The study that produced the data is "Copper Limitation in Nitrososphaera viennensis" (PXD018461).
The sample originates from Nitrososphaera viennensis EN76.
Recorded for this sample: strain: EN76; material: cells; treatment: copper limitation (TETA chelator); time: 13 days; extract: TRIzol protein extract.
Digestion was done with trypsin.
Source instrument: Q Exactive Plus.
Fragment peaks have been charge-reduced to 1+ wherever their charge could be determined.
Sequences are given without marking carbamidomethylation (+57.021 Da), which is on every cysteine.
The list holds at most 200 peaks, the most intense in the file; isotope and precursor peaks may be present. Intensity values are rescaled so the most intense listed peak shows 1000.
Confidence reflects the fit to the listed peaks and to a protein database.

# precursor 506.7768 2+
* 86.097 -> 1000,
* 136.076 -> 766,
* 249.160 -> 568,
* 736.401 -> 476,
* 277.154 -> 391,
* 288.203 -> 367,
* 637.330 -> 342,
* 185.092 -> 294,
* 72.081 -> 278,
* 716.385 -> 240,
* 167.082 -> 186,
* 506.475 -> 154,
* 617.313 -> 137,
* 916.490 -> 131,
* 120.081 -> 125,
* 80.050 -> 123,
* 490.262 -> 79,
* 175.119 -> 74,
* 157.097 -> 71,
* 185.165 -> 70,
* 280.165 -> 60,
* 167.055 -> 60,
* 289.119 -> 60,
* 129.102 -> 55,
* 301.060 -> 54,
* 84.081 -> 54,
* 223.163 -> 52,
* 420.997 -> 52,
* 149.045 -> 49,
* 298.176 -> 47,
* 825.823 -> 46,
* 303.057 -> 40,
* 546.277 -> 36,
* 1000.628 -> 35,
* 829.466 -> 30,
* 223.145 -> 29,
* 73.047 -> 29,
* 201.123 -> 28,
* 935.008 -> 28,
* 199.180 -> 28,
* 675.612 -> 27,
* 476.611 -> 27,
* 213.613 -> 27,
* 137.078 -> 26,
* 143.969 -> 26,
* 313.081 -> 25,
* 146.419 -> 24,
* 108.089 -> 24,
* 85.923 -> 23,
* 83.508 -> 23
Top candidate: YLVFSDLR [high]
Precursor mass error: +0.1 ppm
Matched intensity: 64%
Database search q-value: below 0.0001
Protein: tRNA-splicing endonuclease (endA2, A0A060HD49)
Location: 98-105
Organism: Nitrososphaera viennensis
Precursor neutral mass: 1011.539 Da
Order not shown by the fragments: Y1-L2, S5-D6
Peak labels: 175.119 y1, 288.203 y2, 490.262 y4, 637.330 y5, 736.401 y6, 277.154 b2, 249.160 a2, 72.081 Imm-V, 86.097 Imm-L/I, 120.081 Imm-F, 136.076 Imm-Y, 137.078 Imm-Y 13C